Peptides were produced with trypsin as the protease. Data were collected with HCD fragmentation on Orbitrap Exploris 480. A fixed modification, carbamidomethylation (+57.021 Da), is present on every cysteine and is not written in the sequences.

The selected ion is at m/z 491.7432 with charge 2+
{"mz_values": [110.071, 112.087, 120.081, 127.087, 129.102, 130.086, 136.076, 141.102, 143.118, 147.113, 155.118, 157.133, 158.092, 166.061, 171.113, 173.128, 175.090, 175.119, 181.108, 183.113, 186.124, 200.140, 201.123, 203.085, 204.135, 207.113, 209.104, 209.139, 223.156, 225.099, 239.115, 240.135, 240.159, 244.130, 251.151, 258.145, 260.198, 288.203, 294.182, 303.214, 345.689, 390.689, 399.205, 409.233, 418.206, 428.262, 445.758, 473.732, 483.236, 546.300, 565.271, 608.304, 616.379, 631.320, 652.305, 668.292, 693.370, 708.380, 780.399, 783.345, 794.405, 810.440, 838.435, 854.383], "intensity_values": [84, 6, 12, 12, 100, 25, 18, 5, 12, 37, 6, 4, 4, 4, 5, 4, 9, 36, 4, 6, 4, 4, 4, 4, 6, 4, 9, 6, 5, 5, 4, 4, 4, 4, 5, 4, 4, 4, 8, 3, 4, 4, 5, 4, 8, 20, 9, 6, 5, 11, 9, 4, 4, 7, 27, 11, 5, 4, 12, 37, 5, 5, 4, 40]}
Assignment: KAMSFGADR
Assignment confidence: very high, 99%
Molecular formula: C41H67N13O13S | Error: +1.7 ppm | Share of listed intensity explained: 23% | Cleavages seen: 4 of 8 | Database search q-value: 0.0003 | Neutral mass: 981.472 Da
What each peak is: 112.087 is immonium R-NH3, 120.081 is immonium F, 158.092 is y1-NH3, 175.119 is y1, 183.113 is b2-NH3, 200.140 is b2, 652.305 is y6, 783.345 is y7, 854.383 is y8